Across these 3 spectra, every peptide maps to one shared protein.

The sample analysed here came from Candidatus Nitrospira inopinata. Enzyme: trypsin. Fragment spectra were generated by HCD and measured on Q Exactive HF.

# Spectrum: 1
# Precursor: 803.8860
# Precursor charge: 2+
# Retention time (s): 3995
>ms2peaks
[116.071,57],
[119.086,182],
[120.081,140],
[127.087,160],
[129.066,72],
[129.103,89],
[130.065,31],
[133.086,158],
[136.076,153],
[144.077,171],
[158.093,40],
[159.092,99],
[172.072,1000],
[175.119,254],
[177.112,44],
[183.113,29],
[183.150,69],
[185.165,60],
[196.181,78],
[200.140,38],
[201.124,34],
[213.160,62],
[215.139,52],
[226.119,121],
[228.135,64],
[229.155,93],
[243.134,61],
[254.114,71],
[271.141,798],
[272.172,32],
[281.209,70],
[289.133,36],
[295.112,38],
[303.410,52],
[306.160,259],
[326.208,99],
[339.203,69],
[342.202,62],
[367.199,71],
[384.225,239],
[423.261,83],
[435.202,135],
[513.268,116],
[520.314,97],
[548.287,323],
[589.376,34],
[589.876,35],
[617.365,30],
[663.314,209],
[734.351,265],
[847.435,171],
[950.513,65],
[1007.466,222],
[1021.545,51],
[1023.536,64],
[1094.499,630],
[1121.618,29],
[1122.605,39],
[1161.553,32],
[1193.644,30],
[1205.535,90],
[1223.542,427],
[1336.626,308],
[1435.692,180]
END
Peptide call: (+43.01)-QVLESC(+57.02)LADLEMR
Estimated confidence: highly likely
Assigned peaks:
- y1, 175.119
- y2, 306.160
- y3, 435.202
- y4, 548.287
- y5, 663.314
- y6, 734.351
- y7, 847.435
- y8, 1007.466
- y9, 1094.499
- y10, 1223.542
- y11, 1336.626
- y12, 1435.692
- b1, 172.072
- b2, 271.141
- b3, 384.225
- b4, 513.268
- y1-NH3, 158.093
- y2-NH3, 289.133
- y10-H2O, 1205.535
- b2-NH3, 254.114
- b3-NH3, 367.199
- a1, 144.077
- int(VL-CO), 185.165
- int(VL), 213.160
- int(LE-CO), 215.139
- int(LE), 243.134
- int(VLE), 342.202

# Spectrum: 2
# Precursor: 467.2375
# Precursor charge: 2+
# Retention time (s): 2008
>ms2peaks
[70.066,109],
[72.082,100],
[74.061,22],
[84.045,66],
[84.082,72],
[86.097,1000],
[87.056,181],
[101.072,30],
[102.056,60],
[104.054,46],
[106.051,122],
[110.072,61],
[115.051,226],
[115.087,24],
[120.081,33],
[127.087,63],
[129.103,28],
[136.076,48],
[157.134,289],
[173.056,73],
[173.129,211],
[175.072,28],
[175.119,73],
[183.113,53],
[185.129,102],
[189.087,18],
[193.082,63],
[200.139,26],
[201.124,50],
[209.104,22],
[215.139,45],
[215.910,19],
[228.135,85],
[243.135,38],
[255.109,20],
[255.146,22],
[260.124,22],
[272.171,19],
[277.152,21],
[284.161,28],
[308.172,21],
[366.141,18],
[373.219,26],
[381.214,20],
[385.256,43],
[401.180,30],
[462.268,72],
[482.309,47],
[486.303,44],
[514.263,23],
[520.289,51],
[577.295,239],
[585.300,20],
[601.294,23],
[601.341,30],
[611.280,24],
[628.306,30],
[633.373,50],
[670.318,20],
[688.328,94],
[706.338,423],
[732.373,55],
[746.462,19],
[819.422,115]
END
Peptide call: (+43.01)-ALEDRLSS
Estimated confidence: highly likely
Assigned peaks:
- y1, 106.051
- y2, 193.082
- y4, 462.268
- y5, 577.295
- y6, 706.338
- y7, 819.422
- b1, 115.051
- b2, 228.135
- b5, 628.306
- y2-H2O, 175.072
- y6-H2O, 688.328
- b5-NH3, 611.280
- a1, 87.056
- a2, 200.139
- int(LS-CO), 173.129
- int(LS-H2O), 183.113
- int(LS), 201.124
- int(LE-CO), 215.139
- int(LE), 243.135
- int(EDR), 401.180
- int(LEDR), 514.263
- imm E-H2O, 84.045
- imm L/I, 86.097
- imm E, 102.056

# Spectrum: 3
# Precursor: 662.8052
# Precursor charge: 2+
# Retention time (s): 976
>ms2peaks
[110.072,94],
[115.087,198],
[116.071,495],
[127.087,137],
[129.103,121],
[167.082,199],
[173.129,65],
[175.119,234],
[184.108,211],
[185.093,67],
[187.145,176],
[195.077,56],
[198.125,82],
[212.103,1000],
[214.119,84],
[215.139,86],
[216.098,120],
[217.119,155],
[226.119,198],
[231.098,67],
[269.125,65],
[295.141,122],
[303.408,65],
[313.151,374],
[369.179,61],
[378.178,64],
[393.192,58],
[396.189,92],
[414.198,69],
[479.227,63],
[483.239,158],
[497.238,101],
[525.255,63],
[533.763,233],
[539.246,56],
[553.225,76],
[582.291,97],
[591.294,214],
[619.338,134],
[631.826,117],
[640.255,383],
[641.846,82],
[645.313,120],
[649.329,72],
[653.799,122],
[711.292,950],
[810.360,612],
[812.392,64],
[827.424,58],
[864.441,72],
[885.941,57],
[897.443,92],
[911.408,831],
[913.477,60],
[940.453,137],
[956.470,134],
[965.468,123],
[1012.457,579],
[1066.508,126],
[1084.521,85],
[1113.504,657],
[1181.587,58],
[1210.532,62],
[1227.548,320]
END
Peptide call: PNTTTVASC(+57.02)MSR
Estimated confidence: almost certain
Assigned peaks:
- y1, 175.119
- y3, 393.192
- y4, 553.225
- y5, 640.255
- y6, 711.292
- y7, 810.360
- y8, 911.408
- y9, 1012.457
- y10, 1113.504
- y11, 1227.548
- b2, 212.103
- b3, 313.151
- b4, 414.198
- y11-NH3, 1210.532
- b2-NH3, 195.077
- b3-H2O, 295.141
- b4-H2O, 396.189
- b5-H2O, 497.238
- a2, 184.108
- precursor-H2O^2+, 653.799
- int(NT), 216.098

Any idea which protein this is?
CBS domain-containing protein (NITINOP_1780, A0A0S4KQN3).

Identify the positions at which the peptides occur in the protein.
QVLESCLADLEMR (100-112), PNTTTVASCMSR (193-204), ALEDRLSS (250-257).

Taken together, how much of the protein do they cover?
Coverage: 33 of 257 residues, 13%.